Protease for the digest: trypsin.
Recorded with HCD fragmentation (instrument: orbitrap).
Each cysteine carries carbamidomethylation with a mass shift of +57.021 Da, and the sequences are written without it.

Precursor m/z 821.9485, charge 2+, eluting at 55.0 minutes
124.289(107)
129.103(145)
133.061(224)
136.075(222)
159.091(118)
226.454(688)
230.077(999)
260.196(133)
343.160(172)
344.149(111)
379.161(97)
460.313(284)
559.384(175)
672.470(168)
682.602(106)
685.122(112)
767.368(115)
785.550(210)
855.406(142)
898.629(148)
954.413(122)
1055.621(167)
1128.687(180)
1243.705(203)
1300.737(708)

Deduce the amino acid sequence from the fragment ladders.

The precursor appears at m/z 821.9485 with charge 2+; its neutral mass is 1641.882 Da.

From the C-terminus, the y series, with water plus one proton (19.018) as its origin:
y2 260.196: +241.178 = a gap (could be K + L/I, in either order)
y4 460.313: +200.117 = a gap (could be L/I + S, or T + V, in either order)
y5 559.384: +99.071 = V
y6 672.470: +113.086 = L/I
y7 785.550: +113.080 = L/I
y8 898.629: +113.079 = L/I
y10 1128.687: +230.058 = tentatively D + D
y11 1243.705: +115.018 = D
y12 1300.737: +57.032 = G
How far from the last y ion to MH+? 342.15 = an unassigned stretch

b ladder, starting at 1.007 for a proton, read from the N-terminus:
b2 230.077: +229.070 = a gap (could be D + N, in either order)
b3 343.160: +113.083 = L/I

Reading, N- to C-terminus: (229.070 Da)LGD(230.058 Da)LLLV(200.117 Da)(241.178 Da) (unresolved stretches are given as masses). L stands for leucine or isoleucine, which have the same mass.

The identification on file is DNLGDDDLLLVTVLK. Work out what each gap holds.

- DN: calculated 229.070, observed 229.070
- DD: calculated 230.054, observed 230.058
- TV: calculated 200.116, observed 200.117
- LK: calculated 241.179, observed 241.178
Whole peptide: calculated 1641.883 Da, measured 1641.882.

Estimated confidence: 0.99
Fragment annotation:
| m/z | ion |
|---|---|
| 260.196 | y2 |
| 460.313 | y4 |
| 559.384 | y5 |
| 672.470 | y6 |
| 785.550 | y7 |
| 898.629 | y8 |
| 1128.687 | y10 |
| 1243.705 | y11 |
| 1300.737 | y12 |
| 230.077 | b2 |
| 343.160 | b3 |
| 129.103 | y1-H2O |
| 954.413 | b9-NH3 |